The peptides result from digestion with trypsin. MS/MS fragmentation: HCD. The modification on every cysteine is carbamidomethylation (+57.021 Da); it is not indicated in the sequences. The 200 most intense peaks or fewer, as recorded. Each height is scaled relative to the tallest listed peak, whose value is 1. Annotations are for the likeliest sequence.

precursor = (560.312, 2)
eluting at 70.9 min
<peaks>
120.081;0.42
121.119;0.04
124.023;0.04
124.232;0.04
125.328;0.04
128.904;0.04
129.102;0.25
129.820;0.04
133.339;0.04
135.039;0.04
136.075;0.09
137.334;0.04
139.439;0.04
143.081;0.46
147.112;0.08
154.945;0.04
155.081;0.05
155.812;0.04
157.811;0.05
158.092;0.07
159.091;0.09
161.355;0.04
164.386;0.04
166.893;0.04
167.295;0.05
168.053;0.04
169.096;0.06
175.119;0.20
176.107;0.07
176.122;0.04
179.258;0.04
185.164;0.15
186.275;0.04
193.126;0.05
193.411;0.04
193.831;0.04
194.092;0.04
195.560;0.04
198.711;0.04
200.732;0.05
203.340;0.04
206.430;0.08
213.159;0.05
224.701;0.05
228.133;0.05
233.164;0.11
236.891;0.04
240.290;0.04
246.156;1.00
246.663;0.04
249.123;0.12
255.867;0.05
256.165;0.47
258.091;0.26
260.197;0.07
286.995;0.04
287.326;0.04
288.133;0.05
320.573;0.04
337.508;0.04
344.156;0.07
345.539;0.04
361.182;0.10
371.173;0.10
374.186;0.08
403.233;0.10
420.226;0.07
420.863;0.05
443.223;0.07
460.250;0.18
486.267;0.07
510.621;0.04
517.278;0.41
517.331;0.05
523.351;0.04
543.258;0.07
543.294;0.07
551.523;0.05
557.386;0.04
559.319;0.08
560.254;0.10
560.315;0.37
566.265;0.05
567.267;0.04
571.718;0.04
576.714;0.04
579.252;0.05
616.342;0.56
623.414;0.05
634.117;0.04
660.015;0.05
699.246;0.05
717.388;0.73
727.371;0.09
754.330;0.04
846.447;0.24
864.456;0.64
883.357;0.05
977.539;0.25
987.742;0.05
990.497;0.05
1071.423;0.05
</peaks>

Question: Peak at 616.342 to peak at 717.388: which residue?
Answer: That is a gap of 101.046, so it matches threonine (T) (residue mass 101.048).

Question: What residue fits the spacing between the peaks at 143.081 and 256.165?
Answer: Subtraction gives 113.084, which matches the residue mass of leucine or isoleucine (L/I) (113.084).

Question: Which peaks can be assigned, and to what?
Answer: 175.119 -> y1 +R | 246.156 -> y2 +A | 361.182 -> y3 +D | 460.250 -> y4 +V | 616.342 -> y6 +GV | 717.388 -> y7 +T | 864.456 -> y8 +F | 977.539 -> y9 +L | 143.081 -> b1 +(carb)-V | 256.165 -> b2 +L | 403.233 -> b3 +F | 158.092 -> y1-NH3 | 344.156 -> y3-NH3 | 443.223 -> y4-NH3 | 846.447 -> y8-H2O | 486.267 -> b4-H2O | 543.294 -> b5-H2O | 249.123 -> int(FT) | 120.081 -> imm(F) | 176.122 -> y1 M+1

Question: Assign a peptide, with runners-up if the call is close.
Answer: (carb)-VLFTGVVDAR, firm

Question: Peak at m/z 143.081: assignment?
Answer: The signal at m/z 143.081 corresponds to b1, namely the first residue (V), charge 1+.

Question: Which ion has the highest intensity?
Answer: You are looking at y2 at m/z 246.156, which corresponds to the last 2 residues (AR), charge 1+.

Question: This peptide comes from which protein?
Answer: Mediator of DNA damage checkpoint protein 1 (MDC1, Q14676), residues 1895 to 1904.